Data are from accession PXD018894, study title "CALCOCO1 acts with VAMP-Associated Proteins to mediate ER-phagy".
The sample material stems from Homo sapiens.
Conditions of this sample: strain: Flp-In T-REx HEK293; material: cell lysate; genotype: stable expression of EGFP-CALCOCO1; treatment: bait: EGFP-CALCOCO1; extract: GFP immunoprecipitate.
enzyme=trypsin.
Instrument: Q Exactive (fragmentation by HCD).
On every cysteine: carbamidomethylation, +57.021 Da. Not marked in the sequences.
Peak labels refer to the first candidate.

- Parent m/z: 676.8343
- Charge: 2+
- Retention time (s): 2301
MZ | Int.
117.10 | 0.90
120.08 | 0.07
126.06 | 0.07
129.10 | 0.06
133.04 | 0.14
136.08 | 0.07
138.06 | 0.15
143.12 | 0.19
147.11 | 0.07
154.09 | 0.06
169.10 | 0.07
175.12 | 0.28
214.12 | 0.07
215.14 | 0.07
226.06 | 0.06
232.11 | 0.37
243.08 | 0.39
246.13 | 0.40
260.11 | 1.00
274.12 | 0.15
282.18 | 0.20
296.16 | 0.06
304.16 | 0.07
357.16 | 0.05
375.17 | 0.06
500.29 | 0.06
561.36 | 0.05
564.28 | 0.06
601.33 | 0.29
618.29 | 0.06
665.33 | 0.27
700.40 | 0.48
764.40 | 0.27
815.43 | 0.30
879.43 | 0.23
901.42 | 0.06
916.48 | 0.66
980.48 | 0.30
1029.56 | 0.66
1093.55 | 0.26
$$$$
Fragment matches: 133.04 (immonium C(cam)); 175.12 (y1+); 232.11 (a2+); 260.11 (b2+); 304.16 (y2+); 357.16 (int. CLT-H2O); 375.17 (int. CLT); 500.29 (y4-CH4SO+); 564.28 (y4+); 601.33 (y5-CH4SO+); 618.29 (y10-H2O++); 665.33 (y5+); 700.40 (y6-CH4SO+); 764.40 (y6+); 815.43 (y7-CH4SO+); 879.43 (y7+); 916.48 (y8-CH4SO+); 980.48 (y8+); 1029.56 (y9-CH4SO+); 1093.55 (y9+)
Candidate: VCLTDVTIM[Oxidation]ER (confidence 99%)
Modified residues: oxidation on M9
Precursor mass error: +4.8 ppm
Matched intensity: 65%
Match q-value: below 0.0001